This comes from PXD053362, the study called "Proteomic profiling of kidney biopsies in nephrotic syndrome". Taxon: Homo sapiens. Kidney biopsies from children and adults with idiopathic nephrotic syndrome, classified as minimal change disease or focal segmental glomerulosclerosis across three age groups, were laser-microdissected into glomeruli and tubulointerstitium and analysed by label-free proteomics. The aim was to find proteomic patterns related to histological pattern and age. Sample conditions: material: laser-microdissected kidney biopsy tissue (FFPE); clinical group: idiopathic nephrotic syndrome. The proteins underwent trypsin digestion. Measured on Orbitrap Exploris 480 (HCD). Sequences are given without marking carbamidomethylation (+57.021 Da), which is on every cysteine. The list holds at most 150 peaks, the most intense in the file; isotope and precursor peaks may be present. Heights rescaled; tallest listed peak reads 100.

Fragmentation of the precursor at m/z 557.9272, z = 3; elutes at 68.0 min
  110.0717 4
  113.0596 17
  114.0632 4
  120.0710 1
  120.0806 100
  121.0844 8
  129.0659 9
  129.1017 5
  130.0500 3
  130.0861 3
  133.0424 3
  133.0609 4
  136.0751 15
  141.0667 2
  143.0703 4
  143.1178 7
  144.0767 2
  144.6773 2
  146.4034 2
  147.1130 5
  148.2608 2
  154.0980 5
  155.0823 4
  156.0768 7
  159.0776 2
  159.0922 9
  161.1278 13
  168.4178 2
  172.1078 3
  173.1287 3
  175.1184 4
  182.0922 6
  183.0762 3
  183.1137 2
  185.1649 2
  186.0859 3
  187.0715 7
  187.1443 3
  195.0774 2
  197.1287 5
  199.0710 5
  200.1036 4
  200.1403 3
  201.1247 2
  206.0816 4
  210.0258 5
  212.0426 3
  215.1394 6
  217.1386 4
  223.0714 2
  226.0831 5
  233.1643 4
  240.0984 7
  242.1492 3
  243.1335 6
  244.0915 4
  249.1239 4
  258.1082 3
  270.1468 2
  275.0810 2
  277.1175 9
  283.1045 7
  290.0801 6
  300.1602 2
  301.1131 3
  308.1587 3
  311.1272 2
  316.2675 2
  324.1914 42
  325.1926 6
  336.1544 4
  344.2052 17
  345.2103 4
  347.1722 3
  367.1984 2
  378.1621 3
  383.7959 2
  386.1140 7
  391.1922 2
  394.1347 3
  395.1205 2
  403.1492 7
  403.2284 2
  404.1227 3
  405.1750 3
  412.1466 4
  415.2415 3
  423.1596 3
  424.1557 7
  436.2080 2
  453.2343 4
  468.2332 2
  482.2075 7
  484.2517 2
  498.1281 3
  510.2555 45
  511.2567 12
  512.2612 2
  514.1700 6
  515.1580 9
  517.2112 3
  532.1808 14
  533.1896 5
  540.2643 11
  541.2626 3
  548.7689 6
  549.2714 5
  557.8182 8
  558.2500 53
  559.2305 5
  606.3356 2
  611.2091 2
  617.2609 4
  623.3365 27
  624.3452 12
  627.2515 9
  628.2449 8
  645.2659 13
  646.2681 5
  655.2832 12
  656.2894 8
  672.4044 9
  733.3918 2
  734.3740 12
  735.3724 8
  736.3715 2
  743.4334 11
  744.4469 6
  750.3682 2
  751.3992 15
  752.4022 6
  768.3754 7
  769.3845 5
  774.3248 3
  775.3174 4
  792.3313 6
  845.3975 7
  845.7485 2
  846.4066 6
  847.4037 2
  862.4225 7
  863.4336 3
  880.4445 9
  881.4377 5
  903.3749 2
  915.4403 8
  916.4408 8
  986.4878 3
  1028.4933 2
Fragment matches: y1 161.13 | y2 324.19 | y3 453.23 | y4 510.26 | y5 623.34 | y6 751.40 | y7 880.44 | b4 532.18 | b5 645.27 | b6 792.33 | y1-18 143.12 | y3-17 436.21 | y6-18 733.39 | y6-17 734.37 | y6-18^2 367.20 | y7-18 862.42 | b2-17 226.08 | b3-17 386.11 | b4-18 514.17 | b4-17 515.16 | b5-18 627.25 | b5-17 628.24 | b6-18 774.32 | b7-18 903.37 | int GE-28 159.08 | int GE 187.07 | int EL-28 215.14 | int EQ-18 240.10 | int QL 242.15 | int EL 243.13 | int FE-28 249.12 | int EQ 258.11 | int NC 275.08 | int FE 277.12 | int CE 290.08 | int NCE 404.12 | int FEQ 405.18 | immonium F 120.08 | immonium C(cam) 133.04 | immonium Y 136.08 | immonium F 13C 121.08 | y2 13C 325.19 | y4 13C 511.26 | y4 13C2 512.26 | y5 13C 624.35 | b5 13C 646.27 | y6-17 13C 735.37 | y6-17 13C2 736.37 | y6 13C 752.40 | y7-18 13C 863.43
Assignment: QNCELFEQLGEYK[Methyl] - toss-up; or QNCELFEQLGE[Methyl]YK - long shot
Neutral mass: 1670.760 Da